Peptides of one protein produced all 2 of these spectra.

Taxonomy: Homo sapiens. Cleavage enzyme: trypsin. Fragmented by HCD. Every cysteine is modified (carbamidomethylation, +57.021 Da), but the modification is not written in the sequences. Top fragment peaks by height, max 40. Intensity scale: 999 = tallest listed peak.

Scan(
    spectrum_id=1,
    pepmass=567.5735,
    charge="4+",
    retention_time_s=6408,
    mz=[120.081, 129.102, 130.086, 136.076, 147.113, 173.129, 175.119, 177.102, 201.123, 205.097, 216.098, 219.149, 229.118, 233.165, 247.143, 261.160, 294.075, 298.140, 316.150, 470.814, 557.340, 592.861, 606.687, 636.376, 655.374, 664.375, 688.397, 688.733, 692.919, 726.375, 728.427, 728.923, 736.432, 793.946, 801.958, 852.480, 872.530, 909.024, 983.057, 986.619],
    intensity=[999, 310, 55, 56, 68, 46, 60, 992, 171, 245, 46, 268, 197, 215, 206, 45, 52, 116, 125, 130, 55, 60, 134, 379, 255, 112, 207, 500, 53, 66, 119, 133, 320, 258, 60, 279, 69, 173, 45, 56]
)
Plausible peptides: {"GFVFITFKEEEPVKKVLEK": "99%"}
Peak identities:
- imm. F, 120.081
- y1-H2O+, 129.102
- y1-NH3+, 130.086
- y1+, 147.113
- a2+, 177.102
- b2+, 205.097
- internal FV-CO, 219.149
- internal FI-CO, 233.165
- internal FV, 247.143
- internal FI, 261.160
- y8++, 470.814
- y16+++, 655.374
- y11++, 664.375
- y17+++, 688.397
- y17+++ isotope, 688.733
- y12++, 728.427
- y12++ isotope, 728.923
- y13++, 801.958
- y14++, 852.480
- y15++, 909.024

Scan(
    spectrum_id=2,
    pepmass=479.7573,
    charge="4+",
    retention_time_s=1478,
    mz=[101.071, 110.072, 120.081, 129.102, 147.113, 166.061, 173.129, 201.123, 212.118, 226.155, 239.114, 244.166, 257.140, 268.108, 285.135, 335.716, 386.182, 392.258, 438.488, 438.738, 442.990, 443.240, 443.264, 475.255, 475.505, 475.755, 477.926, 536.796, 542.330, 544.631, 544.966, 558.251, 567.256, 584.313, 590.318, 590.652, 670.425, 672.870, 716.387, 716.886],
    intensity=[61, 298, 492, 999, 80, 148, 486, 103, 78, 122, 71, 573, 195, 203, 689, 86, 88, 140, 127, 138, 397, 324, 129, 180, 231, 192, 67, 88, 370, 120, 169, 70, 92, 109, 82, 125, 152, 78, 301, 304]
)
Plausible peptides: {"FHTVSGSKCEIKVAQPK": "99%"}
Peak identities:
- imm. Q, 101.071
- imm. H, 110.072
- imm. F, 120.081
- y1-H2O+, 129.102
- y1+, 147.113
- internal TV-CO, 173.129
- internal TV, 201.123
- y2-H2O+, 226.155
- internal HT, 239.114
- y2+, 244.166
- a2+, 257.140
- b2+, 285.135
- y6++, 335.716
- b3+, 386.182
- y7++, 392.258
- y16++++, 442.990
- y16++++ isotope, 443.240
- y4+, 443.264
- parent-H2O++++, 475.255
- parent-NH3++++, 475.505
- parent-NH3++++ isotope, 475.755
- y13+++, 477.926
- y9++, 536.796
- y5+, 542.330
- y15+++, 544.631
- y15+++ isotope, 544.966
- b10-H2O++, 558.251
- b10++, 567.256
- y16+++, 590.318
- y16+++ isotope, 590.652
- y6+, 670.425
- y12++, 672.870
- y13++, 716.387
- y13++ isotope, 716.886

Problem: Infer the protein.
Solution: Heterogeneous nuclear ribonucleoprotein A/B (HNRNPAB, Q99729).

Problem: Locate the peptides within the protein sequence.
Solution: GFVFITFKEEEPVKKVLEK (196-214), FHTVSGSKCEIKVAQPK (216-232).

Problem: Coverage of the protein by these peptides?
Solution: 36 of 332 residues (11%).